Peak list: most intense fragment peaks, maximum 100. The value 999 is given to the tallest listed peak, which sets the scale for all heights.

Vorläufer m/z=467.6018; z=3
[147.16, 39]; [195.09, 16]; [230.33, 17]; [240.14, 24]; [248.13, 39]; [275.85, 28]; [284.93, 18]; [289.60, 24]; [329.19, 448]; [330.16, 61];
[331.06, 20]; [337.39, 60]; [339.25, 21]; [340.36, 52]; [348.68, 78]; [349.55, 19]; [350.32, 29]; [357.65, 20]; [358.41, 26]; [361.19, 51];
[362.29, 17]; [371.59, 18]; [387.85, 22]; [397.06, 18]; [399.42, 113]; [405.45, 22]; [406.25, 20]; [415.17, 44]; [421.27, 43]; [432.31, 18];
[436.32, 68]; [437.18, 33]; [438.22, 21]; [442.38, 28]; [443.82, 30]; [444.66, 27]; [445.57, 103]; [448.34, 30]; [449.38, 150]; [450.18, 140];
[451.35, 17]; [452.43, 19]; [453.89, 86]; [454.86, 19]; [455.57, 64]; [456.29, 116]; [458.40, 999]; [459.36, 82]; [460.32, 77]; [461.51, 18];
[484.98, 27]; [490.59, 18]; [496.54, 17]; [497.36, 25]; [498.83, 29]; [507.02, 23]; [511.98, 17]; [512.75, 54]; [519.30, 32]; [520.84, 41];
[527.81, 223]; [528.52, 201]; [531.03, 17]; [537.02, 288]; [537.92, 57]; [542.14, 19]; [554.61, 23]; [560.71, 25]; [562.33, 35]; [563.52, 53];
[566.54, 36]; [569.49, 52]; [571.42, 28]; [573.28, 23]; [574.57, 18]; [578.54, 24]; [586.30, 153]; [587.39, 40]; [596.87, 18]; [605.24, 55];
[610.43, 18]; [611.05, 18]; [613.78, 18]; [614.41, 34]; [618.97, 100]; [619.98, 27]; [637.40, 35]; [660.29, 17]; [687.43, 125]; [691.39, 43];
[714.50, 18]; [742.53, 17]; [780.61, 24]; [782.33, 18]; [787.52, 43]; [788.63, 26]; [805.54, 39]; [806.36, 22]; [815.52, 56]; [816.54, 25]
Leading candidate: RGDEKQNLVLTK
Conf.: almost certain, 99%
Close rivals: none
Modifications: none
Share of listed intensity explained: 47%
Backbone bonds with an ion: 7 of 11
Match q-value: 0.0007
Protein: Acid phosphatase, putative (Tb10.6k15.3720, Q38AR1)
Order not shown by the fragments: R1-D3, N7-V9
Annotation: 147.16 (y_1), 248.13 (y_2), 329.19 (b_3), 361.19 (y_3), 362.29 (y_3 isotope), 399.42 (y_7-H2O++), 458.40 (b_4), 459.36 (b_4 isotope), 527.81 (y_9-H2O++), 537.02 (y_9++), 586.30 (b_5), 587.39 (b_5 isotope), 618.97 (b_11-H2O++), 687.43 (y_6), 815.52 (y_7), 816.54 (y_7 isotope)

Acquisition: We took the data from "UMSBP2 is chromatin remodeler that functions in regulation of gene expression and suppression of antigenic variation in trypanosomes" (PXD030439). The sample was obtained from Trypanosoma brucei. Recorded for this sample: material: cell lysate; treatment: affinity pull-down with TbUMSBP2 bait; extract: high-salt eluate, SDS-PAGE gel band, tryptic digest. The sample was digested using trypsin. Mass spectrometer: LTQ Orbitrap. Fragmentation method: CID. Fragment tolerance: 0.5 m/z.